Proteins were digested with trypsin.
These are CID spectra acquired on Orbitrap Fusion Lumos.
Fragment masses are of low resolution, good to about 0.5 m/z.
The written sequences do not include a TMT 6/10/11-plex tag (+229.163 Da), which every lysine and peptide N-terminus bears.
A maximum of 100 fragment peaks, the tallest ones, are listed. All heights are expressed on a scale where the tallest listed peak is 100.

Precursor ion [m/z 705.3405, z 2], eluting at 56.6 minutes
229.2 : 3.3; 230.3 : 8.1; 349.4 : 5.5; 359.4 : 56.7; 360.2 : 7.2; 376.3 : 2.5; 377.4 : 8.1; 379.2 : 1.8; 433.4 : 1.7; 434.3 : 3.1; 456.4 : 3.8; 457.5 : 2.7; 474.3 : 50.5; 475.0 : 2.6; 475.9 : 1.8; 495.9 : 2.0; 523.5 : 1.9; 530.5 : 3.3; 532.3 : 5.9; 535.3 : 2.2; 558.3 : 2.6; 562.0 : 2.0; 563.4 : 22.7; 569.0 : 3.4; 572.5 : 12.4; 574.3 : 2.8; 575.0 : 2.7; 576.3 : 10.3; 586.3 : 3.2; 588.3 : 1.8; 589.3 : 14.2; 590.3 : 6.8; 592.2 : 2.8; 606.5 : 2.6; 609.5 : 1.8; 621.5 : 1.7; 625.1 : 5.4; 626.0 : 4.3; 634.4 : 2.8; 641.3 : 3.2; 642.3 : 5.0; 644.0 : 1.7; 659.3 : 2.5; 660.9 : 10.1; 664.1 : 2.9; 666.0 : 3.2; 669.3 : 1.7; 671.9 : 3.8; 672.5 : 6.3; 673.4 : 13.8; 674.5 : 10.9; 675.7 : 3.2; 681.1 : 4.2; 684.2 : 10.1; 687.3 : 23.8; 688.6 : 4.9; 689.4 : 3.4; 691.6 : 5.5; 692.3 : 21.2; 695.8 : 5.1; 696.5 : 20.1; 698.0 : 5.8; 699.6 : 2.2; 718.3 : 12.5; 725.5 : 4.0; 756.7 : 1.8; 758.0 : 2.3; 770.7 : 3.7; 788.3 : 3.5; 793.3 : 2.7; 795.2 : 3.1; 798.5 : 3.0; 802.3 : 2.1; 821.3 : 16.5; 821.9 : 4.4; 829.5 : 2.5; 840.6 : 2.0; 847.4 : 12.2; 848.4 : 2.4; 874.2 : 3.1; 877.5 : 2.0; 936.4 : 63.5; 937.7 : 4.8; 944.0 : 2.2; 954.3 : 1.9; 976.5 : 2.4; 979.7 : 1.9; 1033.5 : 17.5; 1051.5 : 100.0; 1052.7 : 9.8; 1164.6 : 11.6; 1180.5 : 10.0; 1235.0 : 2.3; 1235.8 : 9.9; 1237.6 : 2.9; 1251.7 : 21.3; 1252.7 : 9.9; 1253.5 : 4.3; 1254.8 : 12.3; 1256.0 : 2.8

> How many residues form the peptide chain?
Residue count: 10.

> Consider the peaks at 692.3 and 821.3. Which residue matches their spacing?
The gap comes to 129.0. The residue that fits is glutamate (E), residue mass 129.0.

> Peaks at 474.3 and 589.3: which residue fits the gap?
A difference of 115.0 is observed; it matches aspartate (D), residue mass 115.0.

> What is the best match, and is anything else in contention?
FGEEEDDIAR
Estimated confidence: secure
Alternatives: -

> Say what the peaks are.
359.4 [y3]; 474.3 [y4]; 589.3 [y5]; 718.3 [y6]; 847.4 [y7]; 976.5 [y8]; 1033.5 [y9]; 377.4 [b1]; 434.3 [b2]; 563.4 [b3]; 692.3 [b4]; 821.3 [b5]; 936.4 [b6]; 1051.5 [b7]; 1164.6 [b8]; 229.2 [y2-NH3]; 456.4 [y4-H2O]; 349.4 [a1]; 535.3 [a3]; 696.5 [precursor-H2O++]; 360.2 [y3 isotope]; 590.3 [y5 isotope]; 848.4 [y7 isotope]

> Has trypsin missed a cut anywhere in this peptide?
No missed sites.

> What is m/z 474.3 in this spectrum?
The peak at m/z 474.3 is the ion y4, which here means the last 4 residues (DIAR), charge 1+.